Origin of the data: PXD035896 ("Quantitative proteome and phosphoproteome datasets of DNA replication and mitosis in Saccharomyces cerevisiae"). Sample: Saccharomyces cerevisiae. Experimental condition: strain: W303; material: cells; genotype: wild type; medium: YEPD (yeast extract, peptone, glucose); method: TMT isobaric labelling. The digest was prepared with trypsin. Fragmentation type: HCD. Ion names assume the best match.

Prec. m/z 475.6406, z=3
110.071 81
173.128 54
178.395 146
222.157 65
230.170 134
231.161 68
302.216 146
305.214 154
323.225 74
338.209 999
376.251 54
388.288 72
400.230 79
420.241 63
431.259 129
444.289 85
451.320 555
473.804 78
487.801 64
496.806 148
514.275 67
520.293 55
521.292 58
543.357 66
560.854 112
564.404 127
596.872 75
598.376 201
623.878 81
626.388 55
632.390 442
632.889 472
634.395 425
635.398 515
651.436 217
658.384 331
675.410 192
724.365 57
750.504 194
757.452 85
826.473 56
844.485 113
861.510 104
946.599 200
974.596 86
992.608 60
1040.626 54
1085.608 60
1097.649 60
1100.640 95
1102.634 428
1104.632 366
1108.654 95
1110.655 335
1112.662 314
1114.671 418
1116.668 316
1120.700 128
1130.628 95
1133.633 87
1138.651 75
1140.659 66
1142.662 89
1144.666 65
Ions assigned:
ion	m/z
y1	451.32
y2	564.40
y3	651.44
y4	750.50
b1++	231.16
b3	675.41
b3++	338.21
b5	861.51
b5++	431.26
b6	974.60
b6++	487.80
b2-NH3	543.36
b3-NH3	658.38
b4-NH3	757.45
b5-NH3	844.49
a6	946.60
tag ion	305.21
What it could be:
#1 [TMTpro]-RVDVSIK[TMTpro] (confidence 99%)
Modified residues: a TMTpro tag on the N-terminus and a TMTpro tag on K7 | Calculated mass: 1423.9008 Da | Precursor mass error: -0.6 ppm | Share of listed intensity explained: 34% | Backbone bonds with an ion: 5 of 6 | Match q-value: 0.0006 | Protein: Pre-mRNA-splicing factor SYF2 (SYF2, P53277) | Residues: 17-23 | Protein's organism: Saccharomyces cerevisiae | Precursor neutral mass: 1423.900 Da | Residues the ladder does not order: V2-D3